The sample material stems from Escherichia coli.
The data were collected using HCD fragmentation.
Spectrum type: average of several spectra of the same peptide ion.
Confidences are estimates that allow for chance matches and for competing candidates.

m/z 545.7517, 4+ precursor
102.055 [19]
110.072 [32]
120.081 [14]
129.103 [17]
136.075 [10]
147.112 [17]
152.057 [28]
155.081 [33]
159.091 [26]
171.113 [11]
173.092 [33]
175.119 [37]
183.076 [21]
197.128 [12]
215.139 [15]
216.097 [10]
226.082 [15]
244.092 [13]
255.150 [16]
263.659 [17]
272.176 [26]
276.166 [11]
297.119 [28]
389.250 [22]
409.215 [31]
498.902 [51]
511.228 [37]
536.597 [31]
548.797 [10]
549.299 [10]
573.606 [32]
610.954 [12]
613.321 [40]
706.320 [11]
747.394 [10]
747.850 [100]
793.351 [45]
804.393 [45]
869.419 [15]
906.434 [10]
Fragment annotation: 175.119 (y1) | 276.166 (y2) | 389.250 (y3) | 263.659 (y4^2+) | 548.797 (y9^2+) | 409.215 (y10^3+) | 183.076 (b2) | 297.119 (b3) | 747.850 (y13-18^2+) | 804.393 (y14-18^2+) | 155.081 (a2) | 197.128 (internal LT-18) | 215.139 (internal LT) | 216.097 (internal NE-28) | 226.082 (internal NE-18) | 244.092 (internal NE) | 102.055 (imm E) | 110.072 (imm H) | 549.299 (y9^2+ isotope)
Possible peptides:
#1 E[-18.0106]ANEEIDGDERPETSHLTR (0.99)
Modifications: cyclisation to pyroglutamate on E1
Calculated monoisotopic mass: 2178.9778 Da
Matched intensity: 50%
Protein match: Dye-decolorizing peroxidase YfeX (yfeX, P76536)